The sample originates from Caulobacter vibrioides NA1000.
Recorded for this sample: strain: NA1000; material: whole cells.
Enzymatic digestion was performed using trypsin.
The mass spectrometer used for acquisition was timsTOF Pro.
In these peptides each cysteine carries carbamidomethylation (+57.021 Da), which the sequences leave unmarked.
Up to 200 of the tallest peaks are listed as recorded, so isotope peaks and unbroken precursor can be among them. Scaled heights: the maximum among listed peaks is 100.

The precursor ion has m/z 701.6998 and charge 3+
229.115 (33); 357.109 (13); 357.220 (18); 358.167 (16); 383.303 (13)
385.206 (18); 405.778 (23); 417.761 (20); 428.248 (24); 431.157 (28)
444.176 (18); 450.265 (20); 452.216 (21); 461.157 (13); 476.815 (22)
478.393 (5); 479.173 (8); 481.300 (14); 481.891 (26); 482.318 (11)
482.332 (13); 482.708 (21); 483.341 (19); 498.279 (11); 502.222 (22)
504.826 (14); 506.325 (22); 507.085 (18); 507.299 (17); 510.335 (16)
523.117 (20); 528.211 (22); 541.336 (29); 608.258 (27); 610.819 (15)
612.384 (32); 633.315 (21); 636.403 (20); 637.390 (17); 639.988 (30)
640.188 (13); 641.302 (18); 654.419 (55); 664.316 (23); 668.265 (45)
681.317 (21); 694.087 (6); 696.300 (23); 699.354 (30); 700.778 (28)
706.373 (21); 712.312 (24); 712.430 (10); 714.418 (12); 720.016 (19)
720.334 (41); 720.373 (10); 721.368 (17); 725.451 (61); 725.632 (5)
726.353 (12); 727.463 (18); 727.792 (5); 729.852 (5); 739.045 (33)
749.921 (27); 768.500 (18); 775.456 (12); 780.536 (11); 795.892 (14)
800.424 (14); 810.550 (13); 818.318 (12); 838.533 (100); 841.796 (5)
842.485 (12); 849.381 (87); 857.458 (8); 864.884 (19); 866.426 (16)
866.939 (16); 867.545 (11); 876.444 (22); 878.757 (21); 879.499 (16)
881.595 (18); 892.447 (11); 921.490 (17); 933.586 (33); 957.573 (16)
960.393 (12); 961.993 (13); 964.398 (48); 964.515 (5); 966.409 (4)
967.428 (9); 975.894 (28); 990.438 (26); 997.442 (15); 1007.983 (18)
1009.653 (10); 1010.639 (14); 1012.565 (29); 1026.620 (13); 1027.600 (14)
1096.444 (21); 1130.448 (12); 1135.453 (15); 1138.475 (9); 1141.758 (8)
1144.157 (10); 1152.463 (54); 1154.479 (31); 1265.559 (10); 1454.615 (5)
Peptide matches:
  ALKDIIAILGMDELSEEDK	firm
Mods: none
Formula: C91H155N21O33S
Theoretical neutral mass: 2102.0817 Da
Share of listed intensity explained: 28%
Backbone bonds with an ion: 11 of 18
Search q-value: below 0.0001
Observed mass: 2102.078 Da
Residues whose order the peaks leave open: A1-D4, L14-E17, D18-K19
Explained peaks: b4 at 428.25; y8^2+ at 482.71; y4-H2O at 502.22; b10^2+ at 504.83; b5 at 541.34; b6-H2O at 636.40; b6-NH3 at 637.39; b6 at 654.42; y12-NH3^2+ at 681.32; y6 at 720.33; b7 at 725.45; b8 at 838.53; y7 at 849.38; b17^2+ at 921.49; y8 at 964.40; y10-NH3 at 1135.45; y10 at 1152.46; y11 at 1265.56